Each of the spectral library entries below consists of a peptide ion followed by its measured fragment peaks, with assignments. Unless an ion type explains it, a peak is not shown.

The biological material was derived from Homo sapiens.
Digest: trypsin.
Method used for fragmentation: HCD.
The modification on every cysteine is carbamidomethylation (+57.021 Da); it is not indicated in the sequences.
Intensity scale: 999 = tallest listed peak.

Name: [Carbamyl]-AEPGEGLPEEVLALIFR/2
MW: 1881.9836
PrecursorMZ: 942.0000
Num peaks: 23
102.055 55 imm(E)
120.081 62 imm(F)
155.081 72 internal-PG
175.119 76 y1+
187.071 65 internal-GE
227.173 19 internal-LI
229.118 17 internal-EV
244.092 85 b2+
284.123 229 internal-EPG
322.186 78 y2+
341.145 369 b3+
435.271 56 y3+
454.229 216 internal-PGEGL
548.358 23 y4+
619.391 53 y5+
639.338 26 internal-PEEVLA
732.469 68 y6+
811.444 19 y15-H2O++
820.456 75 y15++
831.536 56 y7+
960.578 56 y8+
1186.680 999 y10+
1356.793 120 y12+
Match confidence: confident